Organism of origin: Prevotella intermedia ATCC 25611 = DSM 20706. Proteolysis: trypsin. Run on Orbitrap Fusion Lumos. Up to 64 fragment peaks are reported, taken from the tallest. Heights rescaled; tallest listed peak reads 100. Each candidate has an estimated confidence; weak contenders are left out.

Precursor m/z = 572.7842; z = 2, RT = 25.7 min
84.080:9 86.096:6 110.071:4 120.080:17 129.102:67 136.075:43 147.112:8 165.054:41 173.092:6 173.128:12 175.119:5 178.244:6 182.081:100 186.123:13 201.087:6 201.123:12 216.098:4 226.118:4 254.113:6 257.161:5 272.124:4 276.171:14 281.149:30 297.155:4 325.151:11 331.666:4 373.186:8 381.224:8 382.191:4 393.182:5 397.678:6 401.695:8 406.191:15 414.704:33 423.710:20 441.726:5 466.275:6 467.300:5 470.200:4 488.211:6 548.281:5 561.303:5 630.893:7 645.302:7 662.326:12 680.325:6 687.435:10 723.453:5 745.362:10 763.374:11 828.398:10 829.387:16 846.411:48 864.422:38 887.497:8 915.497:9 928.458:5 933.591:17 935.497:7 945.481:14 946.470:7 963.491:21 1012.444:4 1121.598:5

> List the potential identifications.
{"FKGTNNTTVY": "confident"}

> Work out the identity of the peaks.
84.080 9 Imm-K-NH3
86.096 6 ?
110.071 4 ?
120.080 17 Imm-F
129.102 67 ?
136.075 43 Imm-Y
147.112 8 ?
165.054 41 ?
173.092 6 ?
173.128 12 TV-CO internal
175.119 5 ?
178.244 6 ?
182.081 100 y1
186.123 13 KG internal
201.087 6 ?
201.123 12 TV internal
216.098 4 TN internal
226.118 4 ?
254.113 6 ?
257.161 5 ?
272.124 4 ?
276.171 14 b2
281.149 30 y2
297.155 4 ?
325.151 11 ?
331.666 4 b6^2+
373.186 8 b7-H2O^2+
381.224 8 ?
382.191 4 ?
393.182 5 ?
397.678 6 ?
401.695 8 ?
406.191 15 ?
414.704 33 ?
423.710 20 b8-H2O^2+
441.726 5 ?
466.275 6 ?
467.300 5 ?
470.200 4 ?
488.211 6 ?
548.281 5 b5
561.303 5 ?
630.893 7 ?
645.302 7 b6-NH3
662.326 12 b6
680.325 6 ?
687.435 10 ?
723.453 5 ?
745.362 10 b7-H2O
763.374 11 b7
828.398 10 ?
829.387 16 ?
846.411 48 b8-H2O
864.422 38 b8
887.497 8 ?
915.497 9 ?
928.458 5 ?
933.591 17 ?
935.497 7 a9
945.481 14 b9-H2O
946.470 7 b9-NH3
963.491 21 b9
1012.444 4 ?
1121.598 5 ?